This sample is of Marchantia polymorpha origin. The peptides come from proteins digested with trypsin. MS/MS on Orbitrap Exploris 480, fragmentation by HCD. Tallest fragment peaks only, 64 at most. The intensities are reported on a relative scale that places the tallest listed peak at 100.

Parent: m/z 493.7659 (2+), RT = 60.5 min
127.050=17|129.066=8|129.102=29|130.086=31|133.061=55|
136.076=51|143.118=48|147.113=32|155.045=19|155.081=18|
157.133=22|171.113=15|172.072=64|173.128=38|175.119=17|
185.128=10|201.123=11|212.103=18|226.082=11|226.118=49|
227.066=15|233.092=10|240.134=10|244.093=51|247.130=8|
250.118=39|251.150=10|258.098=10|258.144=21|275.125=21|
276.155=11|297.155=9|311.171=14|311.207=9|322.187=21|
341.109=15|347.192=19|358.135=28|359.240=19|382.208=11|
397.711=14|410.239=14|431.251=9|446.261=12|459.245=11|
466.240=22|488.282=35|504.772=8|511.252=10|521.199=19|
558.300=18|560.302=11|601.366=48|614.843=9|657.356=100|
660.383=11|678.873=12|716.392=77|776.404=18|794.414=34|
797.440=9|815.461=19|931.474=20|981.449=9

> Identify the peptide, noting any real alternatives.
GNVDIEALR
Chance of being right: 0.99

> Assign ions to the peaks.
716.39: y6, 172.07: b2, 601.37: y5, 488.28: y4, 155.05: b2-NH3, 815.46: y7, 359.24: y3, 175.12: y1
Further peaks fit a co-eluting peptide: DQNYPGAIAIHHPNVAEK, 4+, precursor 494.25. Ions: 147.11: y1, 244.09: b2, 276.16: y2, 347.19: y3, 358.14: b3, 446.26: y4, 521.20: b4, 560.30: y5, 657.36: y6, 794.41: y7, 931.47: y8